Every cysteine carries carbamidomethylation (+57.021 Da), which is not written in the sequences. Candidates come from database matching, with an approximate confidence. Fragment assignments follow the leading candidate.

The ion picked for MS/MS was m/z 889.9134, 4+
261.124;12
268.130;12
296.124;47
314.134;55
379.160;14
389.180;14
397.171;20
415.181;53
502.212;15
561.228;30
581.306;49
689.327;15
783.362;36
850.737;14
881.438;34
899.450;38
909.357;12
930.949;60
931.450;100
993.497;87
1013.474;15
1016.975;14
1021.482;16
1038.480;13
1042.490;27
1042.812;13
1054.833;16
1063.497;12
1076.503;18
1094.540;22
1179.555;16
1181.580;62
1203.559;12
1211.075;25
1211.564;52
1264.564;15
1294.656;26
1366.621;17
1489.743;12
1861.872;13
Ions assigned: internal PY 261.124 | b3-H2O+ 314.134 | internal PYQ 389.180 | b4-H2O+ 415.181 | b5-H2O+ 502.212 | internal PYQGD 561.228 | y5+ 581.306 | y7+ 783.362 | b8+ 909.357 | y17++ 930.949 | y17++ M+1 931.450 | y9+ 993.497 | y19++ 1016.975 | y10+ 1094.540 | y11+ 1181.580 | y22++ 1211.075 | y12+ 1294.656
Proposed peptide: [Acetyl]-TTSTSNQM[Oxidation]VKPYQGDPQM[Oxidation]GHLSTPISDSAFTR
How sure: 0.90
Modifications: acetylation on the N-terminus, oxidation on M8 and oxidation on M18 | Bond coverage: 10 of 31 | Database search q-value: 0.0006 | Measured neutral mass: 3555.624 Da | Residues whose order the peaks leave open: T1-M8, V9-K10, P11-Q13, G14-D15, P16-H20, P24-I25, S26-D27, S28-R32

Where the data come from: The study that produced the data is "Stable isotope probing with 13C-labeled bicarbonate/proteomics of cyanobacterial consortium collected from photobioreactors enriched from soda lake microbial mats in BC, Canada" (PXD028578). Experimental condition: organism: cyanobacterial consortium (Candidatus Phormidium alkaliphilum with heterotrophic bacteria); material: cell pellet; treatment: 13C-bicarbonate (2% 13C); setting: stirred photobioreactor, 16:8 h light:dark. Digestion protease: trypsin. Which instrument and fragmentation? Q Exactive and HCD.